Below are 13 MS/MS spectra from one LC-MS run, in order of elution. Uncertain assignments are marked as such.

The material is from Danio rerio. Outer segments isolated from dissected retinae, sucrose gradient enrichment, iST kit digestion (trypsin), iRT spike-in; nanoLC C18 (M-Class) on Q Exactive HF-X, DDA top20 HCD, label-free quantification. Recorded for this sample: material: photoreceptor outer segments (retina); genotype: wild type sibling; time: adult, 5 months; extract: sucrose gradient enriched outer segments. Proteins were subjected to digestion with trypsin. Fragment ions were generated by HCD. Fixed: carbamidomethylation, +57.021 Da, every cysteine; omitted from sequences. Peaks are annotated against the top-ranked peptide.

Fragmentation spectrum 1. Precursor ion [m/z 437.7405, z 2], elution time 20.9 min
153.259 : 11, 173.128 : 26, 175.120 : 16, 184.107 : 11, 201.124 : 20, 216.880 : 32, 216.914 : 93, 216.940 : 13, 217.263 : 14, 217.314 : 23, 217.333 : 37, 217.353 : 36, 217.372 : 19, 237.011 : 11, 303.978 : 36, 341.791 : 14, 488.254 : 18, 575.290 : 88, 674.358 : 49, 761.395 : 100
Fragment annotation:
175.12	y1
488.25	y4
575.29	y5
674.36	y6
761.40	y7
201.12	b2
173.13	a2
Assignment: ISVSANQR (confidence 95%)
Taxon: Danio rerio
Observed mass: 873.466 Da

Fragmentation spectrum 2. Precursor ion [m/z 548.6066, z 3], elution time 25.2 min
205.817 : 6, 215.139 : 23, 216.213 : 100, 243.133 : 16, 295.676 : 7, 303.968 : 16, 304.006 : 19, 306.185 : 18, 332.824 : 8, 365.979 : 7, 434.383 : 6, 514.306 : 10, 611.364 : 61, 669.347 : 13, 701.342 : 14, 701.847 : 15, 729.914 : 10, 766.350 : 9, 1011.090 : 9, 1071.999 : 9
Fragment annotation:
514.31	y4
611.36	y5
306.19	y5^2+
701.34	y12^2+
243.13	b2
669.35	y12-CH4SO^2+
215.14	a2
701.85	y12^2+ M+1
Assignment: LESM(ox)DQEALPPNKR (confidence 60%)
Observed mass: 1642.798 Da

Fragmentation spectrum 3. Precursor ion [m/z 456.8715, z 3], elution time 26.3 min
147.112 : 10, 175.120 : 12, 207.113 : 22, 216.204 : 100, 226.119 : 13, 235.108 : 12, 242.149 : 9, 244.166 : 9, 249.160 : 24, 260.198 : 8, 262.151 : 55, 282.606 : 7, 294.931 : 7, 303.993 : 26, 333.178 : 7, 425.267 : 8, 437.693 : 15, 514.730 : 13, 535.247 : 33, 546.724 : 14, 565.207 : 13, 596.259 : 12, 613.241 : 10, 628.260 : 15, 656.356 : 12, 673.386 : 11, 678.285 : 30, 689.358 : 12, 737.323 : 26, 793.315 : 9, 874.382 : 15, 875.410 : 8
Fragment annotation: none made
Assignment: unassigned
Observed mass: 1367.593 Da

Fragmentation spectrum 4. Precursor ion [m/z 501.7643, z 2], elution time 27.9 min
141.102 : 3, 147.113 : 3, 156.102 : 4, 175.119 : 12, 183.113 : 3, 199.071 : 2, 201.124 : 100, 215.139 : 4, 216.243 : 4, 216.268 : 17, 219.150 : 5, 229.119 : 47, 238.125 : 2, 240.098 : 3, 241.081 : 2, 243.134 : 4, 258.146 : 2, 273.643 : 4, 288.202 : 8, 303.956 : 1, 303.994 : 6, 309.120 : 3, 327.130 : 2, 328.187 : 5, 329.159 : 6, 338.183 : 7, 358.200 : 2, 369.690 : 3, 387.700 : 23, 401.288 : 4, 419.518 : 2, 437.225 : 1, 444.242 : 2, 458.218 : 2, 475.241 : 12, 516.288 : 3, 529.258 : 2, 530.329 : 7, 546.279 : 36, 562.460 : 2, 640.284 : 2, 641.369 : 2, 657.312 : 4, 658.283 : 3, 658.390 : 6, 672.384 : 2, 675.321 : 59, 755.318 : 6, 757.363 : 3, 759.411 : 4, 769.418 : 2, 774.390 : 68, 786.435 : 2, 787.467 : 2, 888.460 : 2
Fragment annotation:
175.12	y1
288.20	y2
401.29	y3
530.33	y4
658.39	y5
641.37	y5-NH3
769.42	y6-NH3
199.07	b2-H2O
327.13	b3-H2O
Assignment: ESQQEILR (confidence 90%)
Taxon: Danio rerio
Observed mass: 1001.514 Da
Another precursor seems to contribute: DIVEAHYR, charge 2, m/z 501.75; its peaks: b2 229.12, b3 328.19, y2 338.18, y3 475.24, y4 546.28, y5 675.32, y6 774.39

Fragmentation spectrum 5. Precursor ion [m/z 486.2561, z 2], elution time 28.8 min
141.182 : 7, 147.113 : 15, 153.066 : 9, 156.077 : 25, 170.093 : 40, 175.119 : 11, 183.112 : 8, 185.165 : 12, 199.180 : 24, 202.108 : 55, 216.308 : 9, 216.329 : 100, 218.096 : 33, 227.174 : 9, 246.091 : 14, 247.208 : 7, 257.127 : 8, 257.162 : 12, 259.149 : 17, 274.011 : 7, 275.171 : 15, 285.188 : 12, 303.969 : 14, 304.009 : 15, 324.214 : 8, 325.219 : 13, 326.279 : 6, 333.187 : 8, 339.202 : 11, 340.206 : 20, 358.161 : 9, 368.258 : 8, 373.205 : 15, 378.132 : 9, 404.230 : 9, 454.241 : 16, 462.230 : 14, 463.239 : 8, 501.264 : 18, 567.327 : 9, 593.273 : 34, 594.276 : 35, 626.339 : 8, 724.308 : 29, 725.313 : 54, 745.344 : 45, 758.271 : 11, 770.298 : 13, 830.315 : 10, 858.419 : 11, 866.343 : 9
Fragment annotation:
147.11	y1
501.26	y5
745.34	y7
858.42	y8
227.17	b2
199.18	a2
Assignment: LLDEPAADK (confidence 65%)
Observed mass: 970.498 Da
Another precursor seems to contribute: NMMMESAR, charge 2, m/z 485.20; its peaks: y1 175.12, b2 246.09, y3 333.19, y4 462.23, y5 593.27, y6 724.31

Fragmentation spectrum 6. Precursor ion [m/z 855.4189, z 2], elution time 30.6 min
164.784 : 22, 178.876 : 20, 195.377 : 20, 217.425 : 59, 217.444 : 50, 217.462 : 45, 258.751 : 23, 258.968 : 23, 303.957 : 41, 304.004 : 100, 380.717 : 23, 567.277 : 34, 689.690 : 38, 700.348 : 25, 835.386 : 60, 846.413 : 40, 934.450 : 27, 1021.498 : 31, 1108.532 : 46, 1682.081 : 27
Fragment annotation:
835.39	y8
934.45	y9
1021.50	y10
1108.53	y11
846.41	p-H2O^2+
Assignment: QTLSTASSVGSSQVDSR (confidence 90%)
Taxon: Danio rerio
Observed mass: 1708.823 Da

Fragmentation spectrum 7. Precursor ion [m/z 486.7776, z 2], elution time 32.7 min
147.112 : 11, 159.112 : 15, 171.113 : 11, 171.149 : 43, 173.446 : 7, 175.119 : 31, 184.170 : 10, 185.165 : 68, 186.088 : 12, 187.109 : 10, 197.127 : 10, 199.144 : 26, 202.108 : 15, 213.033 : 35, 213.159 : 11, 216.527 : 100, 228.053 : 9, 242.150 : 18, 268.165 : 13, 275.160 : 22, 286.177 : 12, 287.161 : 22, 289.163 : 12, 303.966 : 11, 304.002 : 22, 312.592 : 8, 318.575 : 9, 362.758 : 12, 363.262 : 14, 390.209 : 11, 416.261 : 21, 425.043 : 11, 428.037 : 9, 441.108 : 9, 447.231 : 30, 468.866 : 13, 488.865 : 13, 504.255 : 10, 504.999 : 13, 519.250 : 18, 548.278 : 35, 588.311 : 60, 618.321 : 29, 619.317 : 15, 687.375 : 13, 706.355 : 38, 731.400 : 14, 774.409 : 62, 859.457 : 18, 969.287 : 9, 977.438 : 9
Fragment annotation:
175.12	y1
519.25	y4
618.32	y5
731.40	y6
859.46	y8
171.11	b2
242.15	b3
Assignment: LGALVQSER (confidence 90%)
Taxon: Danio rerio
Observed mass: 971.541 Da

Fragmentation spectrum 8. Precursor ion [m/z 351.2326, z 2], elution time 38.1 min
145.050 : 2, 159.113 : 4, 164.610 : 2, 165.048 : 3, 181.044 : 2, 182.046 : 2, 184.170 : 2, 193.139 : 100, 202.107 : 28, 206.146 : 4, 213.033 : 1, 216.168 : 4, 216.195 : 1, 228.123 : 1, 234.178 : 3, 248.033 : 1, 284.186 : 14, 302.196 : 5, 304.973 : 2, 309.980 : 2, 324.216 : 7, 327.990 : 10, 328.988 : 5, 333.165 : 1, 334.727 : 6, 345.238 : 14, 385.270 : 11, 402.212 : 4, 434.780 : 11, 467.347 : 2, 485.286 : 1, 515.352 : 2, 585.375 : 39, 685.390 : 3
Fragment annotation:
515.35	y5
159.11	a2
Assignment: SVALALK (confidence 25%)
Observed mass: 700.451 Da

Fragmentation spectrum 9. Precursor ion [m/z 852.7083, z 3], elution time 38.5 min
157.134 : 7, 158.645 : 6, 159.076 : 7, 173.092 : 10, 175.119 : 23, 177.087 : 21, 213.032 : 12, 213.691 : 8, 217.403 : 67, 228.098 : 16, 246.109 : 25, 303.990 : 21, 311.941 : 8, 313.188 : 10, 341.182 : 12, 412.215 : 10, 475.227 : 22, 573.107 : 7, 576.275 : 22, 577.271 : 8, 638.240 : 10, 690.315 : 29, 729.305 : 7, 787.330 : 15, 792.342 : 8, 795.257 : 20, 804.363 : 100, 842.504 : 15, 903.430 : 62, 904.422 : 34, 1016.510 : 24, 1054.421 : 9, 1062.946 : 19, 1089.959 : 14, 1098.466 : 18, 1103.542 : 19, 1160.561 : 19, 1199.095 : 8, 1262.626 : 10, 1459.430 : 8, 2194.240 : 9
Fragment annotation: none made
Assignment: not identified
Observed mass: 2555.103 Da

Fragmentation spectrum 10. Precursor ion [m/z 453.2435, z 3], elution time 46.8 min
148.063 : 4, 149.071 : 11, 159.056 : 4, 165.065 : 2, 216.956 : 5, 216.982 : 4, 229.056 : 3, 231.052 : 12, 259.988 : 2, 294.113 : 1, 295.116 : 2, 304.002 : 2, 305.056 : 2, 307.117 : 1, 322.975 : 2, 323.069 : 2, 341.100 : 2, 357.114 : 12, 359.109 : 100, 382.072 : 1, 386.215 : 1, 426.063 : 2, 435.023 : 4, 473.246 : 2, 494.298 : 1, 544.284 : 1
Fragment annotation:
386.22	y3
473.25	y4
544.28	y5
Assignment: KVNSTQGVASPNR (confidence 65%)
Observed mass: 1356.709 Da

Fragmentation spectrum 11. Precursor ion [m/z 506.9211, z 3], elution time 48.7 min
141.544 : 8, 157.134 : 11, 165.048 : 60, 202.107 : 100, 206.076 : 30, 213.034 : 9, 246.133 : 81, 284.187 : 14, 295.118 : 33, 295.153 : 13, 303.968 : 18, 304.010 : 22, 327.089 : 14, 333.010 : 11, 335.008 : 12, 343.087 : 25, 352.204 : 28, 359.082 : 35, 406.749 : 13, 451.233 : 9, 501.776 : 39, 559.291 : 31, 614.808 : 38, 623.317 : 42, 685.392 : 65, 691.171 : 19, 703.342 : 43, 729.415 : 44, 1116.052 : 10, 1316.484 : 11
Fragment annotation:
352.20	y6^2+
501.78	y9^2+
559.29	y10^2+
623.32	y11^2+
703.34	y12^2+
614.81	y11-NH3^2+
Assignment: ICQDALDAGRFPR (confidence 90%)
Taxon: Danio rerio
Observed mass: 1517.741 Da

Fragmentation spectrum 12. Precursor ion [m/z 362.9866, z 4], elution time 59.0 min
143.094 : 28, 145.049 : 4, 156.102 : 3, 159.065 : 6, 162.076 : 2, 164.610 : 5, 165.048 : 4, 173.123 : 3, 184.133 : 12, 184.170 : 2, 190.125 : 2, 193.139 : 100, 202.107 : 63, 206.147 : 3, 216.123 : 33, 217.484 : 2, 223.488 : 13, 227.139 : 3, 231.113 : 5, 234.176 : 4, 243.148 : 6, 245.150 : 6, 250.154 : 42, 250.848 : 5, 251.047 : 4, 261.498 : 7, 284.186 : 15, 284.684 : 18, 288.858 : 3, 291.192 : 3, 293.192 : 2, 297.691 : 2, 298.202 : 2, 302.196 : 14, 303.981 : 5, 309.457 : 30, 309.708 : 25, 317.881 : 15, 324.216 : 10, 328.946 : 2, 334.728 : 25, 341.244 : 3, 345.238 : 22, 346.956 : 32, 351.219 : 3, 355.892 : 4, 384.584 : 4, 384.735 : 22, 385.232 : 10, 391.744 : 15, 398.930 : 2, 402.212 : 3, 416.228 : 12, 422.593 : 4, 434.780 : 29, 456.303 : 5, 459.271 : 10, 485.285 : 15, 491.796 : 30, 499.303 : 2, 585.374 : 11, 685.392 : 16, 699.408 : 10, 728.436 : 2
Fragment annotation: none made
Assignment: no peptide assigned
Observed mass: 1447.917 Da

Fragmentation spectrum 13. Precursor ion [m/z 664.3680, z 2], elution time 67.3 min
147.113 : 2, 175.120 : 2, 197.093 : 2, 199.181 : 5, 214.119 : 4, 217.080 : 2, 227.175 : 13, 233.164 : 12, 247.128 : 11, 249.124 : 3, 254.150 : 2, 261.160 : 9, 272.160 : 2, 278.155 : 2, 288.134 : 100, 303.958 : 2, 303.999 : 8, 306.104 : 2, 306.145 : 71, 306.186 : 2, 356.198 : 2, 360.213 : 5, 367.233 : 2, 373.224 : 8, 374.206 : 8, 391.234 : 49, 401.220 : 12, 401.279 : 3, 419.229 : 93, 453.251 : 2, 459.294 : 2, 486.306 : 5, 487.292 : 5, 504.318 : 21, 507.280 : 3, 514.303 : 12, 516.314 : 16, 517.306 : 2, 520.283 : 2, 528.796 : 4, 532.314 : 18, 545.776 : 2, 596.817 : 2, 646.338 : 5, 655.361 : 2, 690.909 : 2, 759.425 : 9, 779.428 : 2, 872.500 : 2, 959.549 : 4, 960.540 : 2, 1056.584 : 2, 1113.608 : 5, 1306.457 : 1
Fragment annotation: none made
Assignment: no confident match
Observed mass: 1326.721 Da